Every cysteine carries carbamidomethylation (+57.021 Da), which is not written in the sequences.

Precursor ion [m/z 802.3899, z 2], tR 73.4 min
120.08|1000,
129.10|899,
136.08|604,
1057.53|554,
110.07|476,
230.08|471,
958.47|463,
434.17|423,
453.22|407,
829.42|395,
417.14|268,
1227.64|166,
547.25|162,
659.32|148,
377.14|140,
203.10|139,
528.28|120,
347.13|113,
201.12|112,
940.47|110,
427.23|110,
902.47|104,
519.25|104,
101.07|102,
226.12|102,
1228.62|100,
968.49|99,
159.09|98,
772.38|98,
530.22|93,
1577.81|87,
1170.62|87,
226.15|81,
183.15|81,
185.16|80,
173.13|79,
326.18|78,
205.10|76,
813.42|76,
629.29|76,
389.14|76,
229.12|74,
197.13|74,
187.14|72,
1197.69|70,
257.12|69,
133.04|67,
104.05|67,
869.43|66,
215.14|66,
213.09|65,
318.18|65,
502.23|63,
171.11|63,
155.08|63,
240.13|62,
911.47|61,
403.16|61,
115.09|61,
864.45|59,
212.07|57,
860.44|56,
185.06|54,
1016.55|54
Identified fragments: y3 +VHA (326.18), y4 +T (427.23), y5 +T (528.28), y6 +M (659.32), y8 +GL (829.42), y9 +E (958.47), y10 +V (1057.53), y11 +I (1170.62), y12 +G (1227.64), b2 +DN (230.08), b3 +F (377.14), b4 +G (434.17), b5 +I (547.25), b2-H2O (212.07), b4-NH3 (417.14), b5-NH3 (530.22), b6-NH3 (629.29), a5 (519.25), internal-GI (171.11), internal-TV-CO (173.13), internal-TV (201.12), internal-TT (203.10), internal-VE (229.12), internal-FGI (318.18), imm. M (104.05), imm. H (110.07), imm. F (120.08)
Sequence: DNFGIVEGLMTTVHA - 0.99
Formula: C70H110N18O23S
Precursor mass error: -3.7 ppm
Bond coverage: 10 of 14
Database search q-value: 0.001
Neutral mass: 1602.765 Da

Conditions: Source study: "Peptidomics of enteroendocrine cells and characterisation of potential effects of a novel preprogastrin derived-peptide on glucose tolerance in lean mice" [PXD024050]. Sampled organism(s): Mus musculus. No digest: the peptides were measured without adding a protease. Spectrometer: Q Exactive.